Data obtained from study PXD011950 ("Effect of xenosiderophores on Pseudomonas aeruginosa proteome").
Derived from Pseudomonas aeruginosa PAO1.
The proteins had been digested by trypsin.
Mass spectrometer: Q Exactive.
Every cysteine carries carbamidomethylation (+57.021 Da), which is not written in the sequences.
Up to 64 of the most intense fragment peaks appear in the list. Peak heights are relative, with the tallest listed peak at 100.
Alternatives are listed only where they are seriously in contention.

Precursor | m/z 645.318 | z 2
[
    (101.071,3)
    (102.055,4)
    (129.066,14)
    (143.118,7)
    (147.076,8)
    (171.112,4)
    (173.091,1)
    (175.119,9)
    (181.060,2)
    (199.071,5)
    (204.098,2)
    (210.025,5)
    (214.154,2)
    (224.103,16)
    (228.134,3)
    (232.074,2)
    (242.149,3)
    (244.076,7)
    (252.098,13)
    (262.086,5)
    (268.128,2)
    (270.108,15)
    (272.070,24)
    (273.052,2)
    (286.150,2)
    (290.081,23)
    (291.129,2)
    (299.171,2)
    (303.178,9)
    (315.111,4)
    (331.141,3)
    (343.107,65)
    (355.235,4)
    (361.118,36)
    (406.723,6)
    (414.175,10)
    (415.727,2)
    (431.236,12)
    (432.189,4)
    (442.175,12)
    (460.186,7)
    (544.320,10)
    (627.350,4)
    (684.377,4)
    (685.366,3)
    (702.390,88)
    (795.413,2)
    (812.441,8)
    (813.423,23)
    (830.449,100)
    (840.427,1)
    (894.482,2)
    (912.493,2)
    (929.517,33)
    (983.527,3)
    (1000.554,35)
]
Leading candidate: ECAVQGTLQQR - secure, 99%
Modified residues: only the fixed ones
Molecular formula: C51H88N18O19S
Theoretical neutral mass: 1288.6194 Da
Matched intensity: 82%
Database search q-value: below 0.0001
Measured neutral mass: 1288.621 Da
Fragment ions:
y(7) 830.449
y(6) 702.390
b(3)-H2O 343.107
b(3) 361.118
y(9) 1000.554
y(8) 929.517
b(2)-H2O 272.070
y(7)-NH3 813.423
b(2) 290.081
y(3) 431.236
b(4)-H2O 442.175
y(4) 544.320
y(1) 175.119
y(2) 303.178
y(7)-H2O 812.441
AV-CO internal 143.118
b(4) 460.186
y(7)-H2O++ 406.723
a(2) 262.086
a(4) 432.189
a(1) 102.055
y(6)-H2O 684.377
AV internal 171.112
y(6)-NH3 685.366
LQ internal 242.149
CAV internal 331.141
Imm-Q 101.071
VQ internal 228.134
y(9)-NH3 983.527
y(7)++ 415.727
y(2)-NH3 286.150
CA internal 232.074
y(8)-NH3 912.493
AVQ internal 299.171
LQ-CO internal 214.154